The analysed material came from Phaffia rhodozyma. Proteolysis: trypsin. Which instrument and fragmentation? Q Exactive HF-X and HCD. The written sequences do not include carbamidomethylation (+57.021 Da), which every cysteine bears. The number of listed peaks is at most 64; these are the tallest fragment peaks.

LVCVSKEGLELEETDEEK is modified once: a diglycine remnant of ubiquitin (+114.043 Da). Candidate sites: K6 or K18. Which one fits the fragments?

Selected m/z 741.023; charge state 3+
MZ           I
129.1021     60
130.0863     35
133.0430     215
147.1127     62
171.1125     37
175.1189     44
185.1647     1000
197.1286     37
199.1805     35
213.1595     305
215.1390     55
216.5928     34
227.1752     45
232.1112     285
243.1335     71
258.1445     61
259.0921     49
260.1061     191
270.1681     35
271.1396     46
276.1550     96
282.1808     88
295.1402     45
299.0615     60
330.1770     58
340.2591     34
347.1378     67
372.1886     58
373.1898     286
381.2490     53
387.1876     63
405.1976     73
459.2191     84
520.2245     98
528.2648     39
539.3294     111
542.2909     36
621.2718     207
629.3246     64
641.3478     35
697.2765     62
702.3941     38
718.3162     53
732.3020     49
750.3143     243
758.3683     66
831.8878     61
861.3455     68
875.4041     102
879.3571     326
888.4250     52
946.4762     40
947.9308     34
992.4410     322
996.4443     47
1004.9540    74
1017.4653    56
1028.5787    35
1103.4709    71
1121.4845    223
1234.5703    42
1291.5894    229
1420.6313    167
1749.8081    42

Result: site K6, LVCVSK(+114.04)EGLELEETDEEK. K6 fits y6 at 750.3143, y7 at 879.3571 and y8 at 992.4410; the alternative, K18, fails to.

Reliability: 99%
Annotation: 147.11 is y1, 276.16 is y2, 405.20 is y3, 520.22 is y4, 621.27 is y5, 750.31 is y6, 879.36 is y7, 992.44 is y8, 1121.48 is y9, 1234.57 is y10, 1291.59 is y11, 1420.63 is y12, 831.89 is y13 2+, 1749.81 is y14, 875.40 is y14 2+, 1004.95 is y16 2+, 213.16 is b2, 373.19 is b3, 129.10 is y1-H2O, 130.09 is y1-NH3, 258.14 is y2-H2O, 387.19 is y3-H2O, 732.30 is y6-H2O, 861.35 is y7-H2O, 1103.47 is y9-H2O, 996.44 is y16-NH3 2+, 185.16 is a2, 171.11 is GL internal, 215.14 is LE-CO internal, 232.11 is VC-CO internal, 243.13 is LE internal, 259.09 is EE internal, 260.11 is VC internal, 330.18 is SK(+114.04) internal, 347.14 is CVS internal, 372.19 is K(+114.04)E internal, 459.22 is SK(+114.04)E internal, 542.29 is K(+114.04)EGL internal, 133.04 is imm C(cam)